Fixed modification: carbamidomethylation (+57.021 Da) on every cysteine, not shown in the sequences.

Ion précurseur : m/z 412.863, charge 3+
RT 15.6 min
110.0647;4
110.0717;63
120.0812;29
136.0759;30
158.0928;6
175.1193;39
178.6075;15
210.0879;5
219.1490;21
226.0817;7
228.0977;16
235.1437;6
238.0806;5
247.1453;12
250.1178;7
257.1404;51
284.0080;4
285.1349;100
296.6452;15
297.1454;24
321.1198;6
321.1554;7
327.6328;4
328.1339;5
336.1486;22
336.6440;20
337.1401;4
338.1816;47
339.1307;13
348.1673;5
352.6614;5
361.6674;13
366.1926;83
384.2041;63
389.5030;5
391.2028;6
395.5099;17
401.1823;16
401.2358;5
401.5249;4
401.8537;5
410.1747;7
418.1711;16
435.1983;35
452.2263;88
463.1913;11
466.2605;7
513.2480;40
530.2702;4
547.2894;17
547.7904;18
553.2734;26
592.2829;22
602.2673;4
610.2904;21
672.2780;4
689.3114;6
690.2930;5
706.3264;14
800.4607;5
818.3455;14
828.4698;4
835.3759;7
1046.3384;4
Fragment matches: y1 +R = 175.1193, y2 +Y = 338.1816, y3 +N = 452.2263, y4 +T = 553.2734, y5 +G = 610.2904, b2 +HF = 285.1349, b3 +V = 384.2041, b4 +E = 513.2480, y1-NH3 = 158.0928, y2-NH3 = 321.1554, y3-NH3 = 435.1983, y5-H2O = 592.2829, y5-H2O^2+ = 296.6452, y6-H2O = 706.3264, y7-H2O = 835.3759, b3-H2O = 366.1926, a2 = 257.1404, internal FV-CO = 219.1490, internal FV = 247.1453, immonium H = 110.0717, immonium F = 120.0812, immonium Y = 136.0759
Interpretation: HFVENGTNYR - 99%
Formula: C54H77N17O17 | Monoisotopic mass: 1235.5683 Da | Intensity explained: 69% | Cleavages seen: 8 of 9 | Source protein: P2X purinoceptor 1 (P2RX1, P51575) | Position in protein: 296-305 | Species: Homo sapiens

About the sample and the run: Sample: Homo sapiens. The digest was prepared with trypsin. MS/MS fragmentation: HCD.